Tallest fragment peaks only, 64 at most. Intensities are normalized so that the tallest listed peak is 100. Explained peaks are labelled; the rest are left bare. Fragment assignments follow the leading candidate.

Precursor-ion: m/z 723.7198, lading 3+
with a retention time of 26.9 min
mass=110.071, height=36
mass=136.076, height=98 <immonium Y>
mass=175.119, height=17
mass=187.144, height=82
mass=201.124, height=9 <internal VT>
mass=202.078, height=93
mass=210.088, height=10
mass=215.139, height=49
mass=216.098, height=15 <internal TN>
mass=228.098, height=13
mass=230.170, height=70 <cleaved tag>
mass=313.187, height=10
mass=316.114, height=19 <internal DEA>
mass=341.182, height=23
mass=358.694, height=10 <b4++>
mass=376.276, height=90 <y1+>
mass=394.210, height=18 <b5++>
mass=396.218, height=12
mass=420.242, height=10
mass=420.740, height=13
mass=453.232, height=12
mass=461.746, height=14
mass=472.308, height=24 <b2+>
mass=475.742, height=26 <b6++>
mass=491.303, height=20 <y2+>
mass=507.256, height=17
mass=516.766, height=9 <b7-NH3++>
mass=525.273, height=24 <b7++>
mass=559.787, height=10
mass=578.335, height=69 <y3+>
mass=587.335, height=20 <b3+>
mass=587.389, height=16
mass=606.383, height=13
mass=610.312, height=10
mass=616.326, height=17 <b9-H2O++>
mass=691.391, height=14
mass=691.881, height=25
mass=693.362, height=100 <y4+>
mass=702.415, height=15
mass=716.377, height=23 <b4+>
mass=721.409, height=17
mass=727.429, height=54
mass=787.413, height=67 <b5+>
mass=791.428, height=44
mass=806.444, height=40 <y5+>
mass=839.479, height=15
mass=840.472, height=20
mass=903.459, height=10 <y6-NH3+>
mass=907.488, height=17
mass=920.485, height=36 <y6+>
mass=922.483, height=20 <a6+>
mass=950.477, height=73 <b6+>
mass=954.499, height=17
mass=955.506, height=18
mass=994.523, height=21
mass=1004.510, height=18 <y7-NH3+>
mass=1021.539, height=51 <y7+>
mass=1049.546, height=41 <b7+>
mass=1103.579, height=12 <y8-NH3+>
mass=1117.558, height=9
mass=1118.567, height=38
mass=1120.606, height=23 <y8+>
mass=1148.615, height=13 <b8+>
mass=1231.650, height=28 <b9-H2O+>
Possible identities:
  NK[+229.1629]DEAYVVTNLDSDK[+229.1629] 98%
Mods: a TMT 6/10/11-plex tag on K2 and a TMT 6/10/11-plex tag on K15 | Calculated monoisotopic mass: 2168.1367 Da | Error: +0.4 ppm | Bond coverage: 13 of 14 | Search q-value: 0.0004

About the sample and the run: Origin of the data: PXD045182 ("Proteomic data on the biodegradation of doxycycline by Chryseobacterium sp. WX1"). The analysed material came from Chryseobacterium sp. P567. Sample conditions: strain: WX1; material: cells; time: 24 h; medium: doxycycline degradation medium. enzyme=trypsin. Mass spectrometer: Orbitrap Exploris 480. Fragmentation method: HCD.